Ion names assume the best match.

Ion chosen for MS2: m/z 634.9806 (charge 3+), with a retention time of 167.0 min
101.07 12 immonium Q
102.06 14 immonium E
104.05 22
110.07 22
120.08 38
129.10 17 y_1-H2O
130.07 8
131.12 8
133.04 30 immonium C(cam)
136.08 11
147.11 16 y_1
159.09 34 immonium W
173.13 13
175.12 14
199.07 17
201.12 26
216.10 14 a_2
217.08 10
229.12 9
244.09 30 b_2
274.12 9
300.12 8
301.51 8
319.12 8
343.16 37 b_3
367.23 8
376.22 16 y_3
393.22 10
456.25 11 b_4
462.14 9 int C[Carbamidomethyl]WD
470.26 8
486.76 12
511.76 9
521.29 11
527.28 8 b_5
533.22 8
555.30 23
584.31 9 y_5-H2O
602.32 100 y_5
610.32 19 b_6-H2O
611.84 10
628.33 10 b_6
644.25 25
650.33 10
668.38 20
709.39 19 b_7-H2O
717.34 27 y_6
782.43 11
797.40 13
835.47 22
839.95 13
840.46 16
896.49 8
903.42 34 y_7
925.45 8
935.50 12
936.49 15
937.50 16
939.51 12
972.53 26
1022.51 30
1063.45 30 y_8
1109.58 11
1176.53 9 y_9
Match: NEVIATVLC[Carbamidomethyl]WDPETQK (confidence 99%)
Mass error: +0.3 ppm; Share of listed intensity explained: 46%; Bonds covered: 12 of 15; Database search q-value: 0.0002; Protein match: Kelch like family member 6 (KLHL6, F1P3D7); Protein positions: 559-574; Organism: Gallus gallus; Observed mass: 1901.920 Da

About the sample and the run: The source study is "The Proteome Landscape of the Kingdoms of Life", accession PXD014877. Sample details: organism: Gallus gallus; fraction: high-pH fraction 7. The protein sample was treated with trypsin for digestion. The instrument was Q Exactive, and the fragmentation method was HCD.